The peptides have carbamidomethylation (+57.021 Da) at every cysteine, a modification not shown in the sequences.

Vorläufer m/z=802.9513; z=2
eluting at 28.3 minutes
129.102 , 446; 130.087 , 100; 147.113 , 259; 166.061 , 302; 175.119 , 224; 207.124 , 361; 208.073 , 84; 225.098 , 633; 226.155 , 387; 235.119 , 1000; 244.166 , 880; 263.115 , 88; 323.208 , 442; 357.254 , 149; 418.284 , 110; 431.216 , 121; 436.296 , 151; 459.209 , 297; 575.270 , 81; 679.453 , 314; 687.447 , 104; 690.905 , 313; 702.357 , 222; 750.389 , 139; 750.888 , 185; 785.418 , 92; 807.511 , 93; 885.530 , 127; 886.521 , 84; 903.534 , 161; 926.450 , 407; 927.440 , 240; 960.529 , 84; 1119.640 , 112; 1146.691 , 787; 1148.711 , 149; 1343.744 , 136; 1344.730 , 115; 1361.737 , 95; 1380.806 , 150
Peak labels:
- 147.11: y1 +K
- 244.17: y2 +P
- 357.25: y3 +L
- 679.45: y6 +PPK
- 807.51: y8 +GA
- 1146.69: y11 +PEL
- 1380.81: y13 +PH
- 690.91: y13++
- 225.10: b2 +SH
- 459.21: b4 +PH
- 926.45: b9
- 1361.74: b13
- 129.10: y1-H2O
- 130.09: y1-NH3
- 226.16: y2-H2O
- 431.22: a4
- 207.12: internal-HP-CO
- 235.12: internal-HP
- 323.21: internal-PPK
- 436.30: internal-PPKL
Peptide: SHPHPELGAPPKLPK 99%
Modifications: none
Chemical formula: C74H117N21O19
Mass error: +2.9 ppm
Intensity explained: 72%
Bond coverage: 7 of 14
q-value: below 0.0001
Order not shown by the fragments: S1-H2, P3-H4, P5-L7, G8-A9, P10-K12

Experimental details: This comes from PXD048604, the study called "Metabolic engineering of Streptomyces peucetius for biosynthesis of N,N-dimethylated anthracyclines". The sample originates from Streptomyces peucetius subsp. caesius. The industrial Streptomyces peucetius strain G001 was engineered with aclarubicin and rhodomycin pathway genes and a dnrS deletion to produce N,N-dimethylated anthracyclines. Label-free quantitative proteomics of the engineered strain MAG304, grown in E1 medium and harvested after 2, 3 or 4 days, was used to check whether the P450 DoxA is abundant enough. The proteins had been digested by trypsin. Fragmentation was carried out by HCD, with Q Exactive HF as the instrument.